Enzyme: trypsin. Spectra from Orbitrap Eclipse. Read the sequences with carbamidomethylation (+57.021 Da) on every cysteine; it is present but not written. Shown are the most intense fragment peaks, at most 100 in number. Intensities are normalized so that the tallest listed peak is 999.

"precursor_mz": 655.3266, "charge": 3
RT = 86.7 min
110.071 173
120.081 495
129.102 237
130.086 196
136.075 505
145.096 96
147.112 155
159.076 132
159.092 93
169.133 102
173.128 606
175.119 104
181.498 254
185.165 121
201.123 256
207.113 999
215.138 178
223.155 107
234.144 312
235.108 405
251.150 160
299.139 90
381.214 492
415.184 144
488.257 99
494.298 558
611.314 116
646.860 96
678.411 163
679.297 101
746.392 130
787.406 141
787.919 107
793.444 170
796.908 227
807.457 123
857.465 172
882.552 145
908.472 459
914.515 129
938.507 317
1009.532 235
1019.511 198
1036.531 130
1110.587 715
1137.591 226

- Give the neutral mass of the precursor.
  1962.958 Da [(m/z − 1.00728) × 3].

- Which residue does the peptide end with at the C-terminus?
  Lysine (K).

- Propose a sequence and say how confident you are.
  SFITGYSATQDDAIIFSK - secure

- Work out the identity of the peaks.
  - y1, 147.112
- y2, 234.144
- y3, 381.214
- y4, 494.298
- y6, 678.411
- y7, 793.444
- y8, 908.472
- y9, 1036.531
- b2, 235.108
- y1-H2O, 129.102
- y1-NH3, 130.086
- y9-NH3, 1019.511
- a2, 207.113
- internal TG, 159.076
- internal IT, 215.138
- internal DDAI, 415.184
- immonium F, 120.081
- immonium Y, 136.075

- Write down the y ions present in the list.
  y1, y2, y3, y4, y6, y7, y8 and y9.

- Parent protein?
  EF-1 guanine nucleotide exchange domain-containing protein (TGME49_226410, S8EUM4), residues 112 to 129.